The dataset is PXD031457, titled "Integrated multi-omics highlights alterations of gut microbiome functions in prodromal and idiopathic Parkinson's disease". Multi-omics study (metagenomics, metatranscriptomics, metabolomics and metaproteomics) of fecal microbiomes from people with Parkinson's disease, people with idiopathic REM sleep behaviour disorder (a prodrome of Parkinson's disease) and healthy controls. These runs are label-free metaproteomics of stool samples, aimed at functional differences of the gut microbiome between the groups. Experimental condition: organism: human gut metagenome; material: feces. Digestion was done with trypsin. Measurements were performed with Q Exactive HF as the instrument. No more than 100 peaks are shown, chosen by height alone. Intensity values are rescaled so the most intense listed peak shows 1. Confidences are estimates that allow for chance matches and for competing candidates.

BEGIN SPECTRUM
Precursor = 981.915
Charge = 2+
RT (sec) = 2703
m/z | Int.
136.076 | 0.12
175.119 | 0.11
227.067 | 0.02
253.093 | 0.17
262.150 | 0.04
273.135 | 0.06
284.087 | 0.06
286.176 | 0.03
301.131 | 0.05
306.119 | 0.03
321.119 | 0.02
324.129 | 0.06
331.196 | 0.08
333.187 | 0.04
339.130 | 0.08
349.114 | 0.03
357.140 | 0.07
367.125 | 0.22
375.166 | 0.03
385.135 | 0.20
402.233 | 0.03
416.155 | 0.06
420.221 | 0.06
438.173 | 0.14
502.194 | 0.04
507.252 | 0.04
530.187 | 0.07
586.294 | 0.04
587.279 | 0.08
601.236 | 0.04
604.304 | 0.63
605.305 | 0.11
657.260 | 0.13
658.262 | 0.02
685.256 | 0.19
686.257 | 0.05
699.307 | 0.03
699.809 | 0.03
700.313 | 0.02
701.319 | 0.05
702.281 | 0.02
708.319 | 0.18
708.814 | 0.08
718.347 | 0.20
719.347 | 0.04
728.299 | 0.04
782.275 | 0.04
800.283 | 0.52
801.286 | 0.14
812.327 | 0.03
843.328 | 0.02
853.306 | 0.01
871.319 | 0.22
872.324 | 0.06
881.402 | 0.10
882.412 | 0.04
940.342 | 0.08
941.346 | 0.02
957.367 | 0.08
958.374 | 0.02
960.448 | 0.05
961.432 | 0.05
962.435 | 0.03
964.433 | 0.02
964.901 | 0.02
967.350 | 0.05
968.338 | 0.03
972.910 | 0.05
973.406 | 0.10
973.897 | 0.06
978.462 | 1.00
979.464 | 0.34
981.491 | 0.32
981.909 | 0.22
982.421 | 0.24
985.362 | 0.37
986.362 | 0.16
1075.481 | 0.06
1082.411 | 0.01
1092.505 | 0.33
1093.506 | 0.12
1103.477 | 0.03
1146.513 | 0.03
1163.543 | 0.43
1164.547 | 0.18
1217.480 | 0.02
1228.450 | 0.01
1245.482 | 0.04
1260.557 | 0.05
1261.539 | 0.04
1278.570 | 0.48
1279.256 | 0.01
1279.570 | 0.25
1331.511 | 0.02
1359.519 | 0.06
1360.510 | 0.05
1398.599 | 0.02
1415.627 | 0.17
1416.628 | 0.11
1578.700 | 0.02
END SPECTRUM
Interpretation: EN[-17.0265]GTYHDANPYNPSSASR
Confidence: likely
Peaks accounted for: 175.119 is y1 | 262.150 is y2 | 333.187 is y3 | 420.221 is y4 | 507.252 is y5 | 604.304 is y6 | 718.347 is y7 | 881.402 is y8 | 978.462 is y9 | 1092.505 is y10 | 1163.543 is y11 | 1278.570 is y12 | 1415.627 is y13 | 708.319 is y13(2+) | 1578.700 is y14 | 227.067 is b2 | 284.087 is b3 | 385.135 is b4 | 685.256 is b6 | 800.283 is b7 | 871.319 is b8 | 985.362 is b9 | 1082.411 is b10 | 1245.482 is b11 | 1359.519 is b12 | 586.294 is y6-H2O | 587.279 is y6-NH3 | 701.319 is y7-NH3 | 960.448 is y9-H2O | 961.432 is y9-NH3 | 1075.481 is y10-NH3 | 1146.513 is y11-NH3 | 1260.557 is y12-H2O | 1261.539 is y12-NH3 | 1398.599 is y13-NH3 | 699.307 is y13-H2O(2+) | 699.809 is y13-NH3(2+) | 367.125 is b4-H2O | 530.187 is b5-H2O | 782.275 is b7-H2O | 853.306 is b8-H2O | 967.350 is b9-H2O | 968.338 is b9-NH3 | 1228.450 is b11-NH3 | 357.140 is a4 | 657.260 is a6 | 843.328 is a8 | 957.367 is a9 | 1217.480 is a11 | 972.910 is p-H2O(2+) | 973.406 is p-NH3(2+) | 981.909 is p(2+) | 253.093 is int HD | 273.135 is int YH-CO | 301.131 is int YH | 324.129 is int HDA | 375.166 is int NPY | 416.155 is int YHD | 438.173 is int HDAN | 136.076 is immonium Y | 605.305 is y6 iso1 | 658.262 is a6 iso1 | 686.257 is b6 iso1 | 700.313 is y13-NH3(2+) iso1 | 708.814 is y13(2+) iso1 | 719.347 is y7 iso1 | 801.286 is b7 iso1 | 872.324 is b8 iso1 | 882.412 is y8 iso1 | 958.374 is a9 iso1 | 962.435 is y9-NH3 iso1 | 979.464 is y9 iso1 | 986.362 is b9 iso1 | 1093.506 is y10 iso1 | 1164.547 is y11 iso1 | 1279.570 is y12 iso1 | 1360.510 is b12 iso1 | 1416.628 is y13 iso1